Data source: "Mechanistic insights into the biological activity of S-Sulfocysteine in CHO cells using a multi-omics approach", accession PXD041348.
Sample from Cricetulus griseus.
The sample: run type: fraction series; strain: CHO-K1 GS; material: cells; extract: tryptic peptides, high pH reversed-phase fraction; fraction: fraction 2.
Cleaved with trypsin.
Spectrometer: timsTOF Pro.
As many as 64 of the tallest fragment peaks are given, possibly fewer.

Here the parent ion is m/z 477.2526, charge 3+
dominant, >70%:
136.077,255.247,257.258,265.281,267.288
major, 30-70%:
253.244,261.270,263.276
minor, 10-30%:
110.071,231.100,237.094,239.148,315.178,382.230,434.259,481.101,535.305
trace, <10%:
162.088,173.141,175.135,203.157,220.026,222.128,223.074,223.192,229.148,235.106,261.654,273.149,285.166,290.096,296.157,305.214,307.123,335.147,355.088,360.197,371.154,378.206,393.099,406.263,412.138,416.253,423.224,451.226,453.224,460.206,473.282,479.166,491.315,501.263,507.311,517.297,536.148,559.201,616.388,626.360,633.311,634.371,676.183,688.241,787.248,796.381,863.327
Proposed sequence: [TMTpro]-ETVYC[Carbamidomethyl]IGQR (almost certain)
Elemental formula: C55[13C]7H101N15[15N]2O19S
Monoisotopic mass: 1428.7356 Da
Explained intensity: 23%
Backbone bonds with an ion: 6 of 8
Peaks accounted for: 136.077 [Y immonium]; 285.166 [y2-18]; 305.214 [intact tag]; 360.197 [y3]; 406.263 [a1]; 434.259 [b1]; 473.282 [y4]; 507.311 [a2]; 517.297 [b2-18]; 535.305 [b2]; 633.311 [y5]; 634.371 [b3]; 796.381 [y6]